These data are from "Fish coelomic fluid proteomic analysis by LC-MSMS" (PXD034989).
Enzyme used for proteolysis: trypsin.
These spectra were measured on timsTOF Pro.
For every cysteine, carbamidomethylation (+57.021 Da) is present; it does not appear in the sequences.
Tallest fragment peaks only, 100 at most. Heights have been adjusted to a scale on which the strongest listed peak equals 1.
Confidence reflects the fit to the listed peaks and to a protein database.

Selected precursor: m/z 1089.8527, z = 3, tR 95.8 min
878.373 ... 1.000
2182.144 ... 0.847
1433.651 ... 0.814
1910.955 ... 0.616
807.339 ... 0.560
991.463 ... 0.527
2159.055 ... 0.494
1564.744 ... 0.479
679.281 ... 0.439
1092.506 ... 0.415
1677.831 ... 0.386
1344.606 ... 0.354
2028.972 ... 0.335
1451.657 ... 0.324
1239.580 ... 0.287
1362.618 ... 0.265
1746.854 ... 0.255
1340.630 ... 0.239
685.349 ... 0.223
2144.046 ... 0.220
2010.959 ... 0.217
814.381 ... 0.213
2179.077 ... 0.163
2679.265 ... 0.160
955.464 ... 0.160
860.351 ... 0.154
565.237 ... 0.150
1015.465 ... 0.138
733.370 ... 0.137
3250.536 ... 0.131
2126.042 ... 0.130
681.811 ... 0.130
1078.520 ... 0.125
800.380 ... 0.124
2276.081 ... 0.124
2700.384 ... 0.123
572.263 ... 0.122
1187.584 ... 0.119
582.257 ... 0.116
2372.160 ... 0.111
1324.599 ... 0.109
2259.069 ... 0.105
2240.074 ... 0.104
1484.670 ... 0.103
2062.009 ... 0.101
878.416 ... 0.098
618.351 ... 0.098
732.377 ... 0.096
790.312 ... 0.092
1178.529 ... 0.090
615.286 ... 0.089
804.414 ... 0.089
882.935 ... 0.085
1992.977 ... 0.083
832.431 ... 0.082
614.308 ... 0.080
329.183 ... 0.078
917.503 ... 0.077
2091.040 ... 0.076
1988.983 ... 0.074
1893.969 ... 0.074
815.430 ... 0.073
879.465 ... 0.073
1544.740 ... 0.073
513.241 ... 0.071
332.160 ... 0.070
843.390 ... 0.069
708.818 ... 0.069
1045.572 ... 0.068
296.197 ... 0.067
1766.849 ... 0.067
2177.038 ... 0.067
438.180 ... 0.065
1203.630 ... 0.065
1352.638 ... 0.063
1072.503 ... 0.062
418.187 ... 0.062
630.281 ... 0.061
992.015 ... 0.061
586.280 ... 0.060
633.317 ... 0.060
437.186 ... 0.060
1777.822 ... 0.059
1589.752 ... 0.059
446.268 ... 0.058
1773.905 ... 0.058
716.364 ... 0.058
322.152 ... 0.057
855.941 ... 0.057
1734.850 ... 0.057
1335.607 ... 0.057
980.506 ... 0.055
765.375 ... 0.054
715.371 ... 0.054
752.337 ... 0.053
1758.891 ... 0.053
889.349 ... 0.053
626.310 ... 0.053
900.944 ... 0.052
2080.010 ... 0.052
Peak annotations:
322.152: y2
437.186: y3
565.237: y4
679.281: y5
807.339: y6
878.373: y7
991.463: y8
1092.506: y9
1239.580: y10
1340.630: y11
752.337: y12^2+
1988.983: y17
329.183: b4
572.263: b6
685.349: b7
800.380: b8
1015.465: b10
1178.529: b11
1451.657: b14
1564.744: b15
1677.831: b16
2028.972: b19
615.286: y5-CH4SO
790.312: y6-NH3
814.381: y7-CH4SO
860.351: y7-H2O
843.390: y14-H2O^2+
2679.265: y23-NH3
1589.752: y28-H2O^2+
1362.618: b13-H2O
1433.651: b14-H2O
1746.854: b17-H2O
2010.959: b19-H2O
2259.069: b21-H2O
2372.160: b22-H2O
Best match: AAVSDQLDNTYTTALLSYTFTLAQNQDM[Oxidation]R - 99%
Chemical formula: C140H219N37O51S
Theoretical neutral mass: 3266.5401 Da
Matched intensity: 54%
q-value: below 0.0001
Measured neutral mass: 3266.536 Da
Order not fixed by the main ion series: A1-S4, D5-Q6, N9-T10, T13-A14, M28-R29